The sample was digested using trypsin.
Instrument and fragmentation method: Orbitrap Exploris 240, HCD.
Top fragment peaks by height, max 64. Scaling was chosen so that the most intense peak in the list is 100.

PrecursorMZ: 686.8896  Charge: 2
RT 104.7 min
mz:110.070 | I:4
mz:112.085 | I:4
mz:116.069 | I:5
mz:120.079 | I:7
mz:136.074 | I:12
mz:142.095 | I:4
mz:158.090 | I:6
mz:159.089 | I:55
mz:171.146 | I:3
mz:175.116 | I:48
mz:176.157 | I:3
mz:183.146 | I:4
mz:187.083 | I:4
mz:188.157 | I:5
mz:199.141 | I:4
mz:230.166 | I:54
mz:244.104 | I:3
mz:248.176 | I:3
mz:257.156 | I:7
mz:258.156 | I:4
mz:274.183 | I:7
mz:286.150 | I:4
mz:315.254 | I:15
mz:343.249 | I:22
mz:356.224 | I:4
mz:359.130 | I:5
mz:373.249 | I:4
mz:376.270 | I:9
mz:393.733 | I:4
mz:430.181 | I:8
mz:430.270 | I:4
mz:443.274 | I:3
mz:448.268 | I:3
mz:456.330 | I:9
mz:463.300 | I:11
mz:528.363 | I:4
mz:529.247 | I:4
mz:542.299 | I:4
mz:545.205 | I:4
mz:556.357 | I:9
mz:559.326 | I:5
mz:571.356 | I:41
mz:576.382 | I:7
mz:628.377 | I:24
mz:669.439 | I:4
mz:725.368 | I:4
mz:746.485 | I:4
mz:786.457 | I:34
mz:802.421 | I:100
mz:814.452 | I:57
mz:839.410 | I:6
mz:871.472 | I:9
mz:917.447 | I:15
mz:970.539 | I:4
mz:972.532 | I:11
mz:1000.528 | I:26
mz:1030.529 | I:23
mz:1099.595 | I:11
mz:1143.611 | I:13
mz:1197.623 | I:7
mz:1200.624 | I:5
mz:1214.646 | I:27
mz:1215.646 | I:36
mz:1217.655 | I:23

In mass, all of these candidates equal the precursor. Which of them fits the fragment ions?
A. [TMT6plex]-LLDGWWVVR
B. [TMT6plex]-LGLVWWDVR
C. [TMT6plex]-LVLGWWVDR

A
Matched b and y ions stand at 14 for A, 5 for B and 3 for C.

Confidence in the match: firm, 99%
Assignments: y6 = 802.421 | b5 = 814.452 | Imm-W = 159.089 | cleaved tag = 230.166 | y1 = 175.116 | b3 = 571.356 | a5 = 786.457 | b6 = 1000.528 | b4 = 628.377 | y8 = 1030.529 | b1 = 343.249 | a1 = 315.254 | y7 = 917.447 | a6 = 972.532 | b7 = 1099.595 | b2 = 456.330 | internal GWW = 430.181 | y2-NH3 = 257.156 | y2 = 274.183 | y1-NH3 = 158.090 | internal DGW = 359.130 | y4 = 559.326 | internal WV-CO = 258.156 | internal DGWW = 545.205 | internal WV = 286.150 | internal GWWV = 529.247 | y3-NH3 = 356.224 | y3 = 373.249 | y4-NH3 = 542.299 | Imm-R-NH3 = 112.085 | internal VV = 199.141 | internal VV-CO = 171.146 | internal GW = 244.104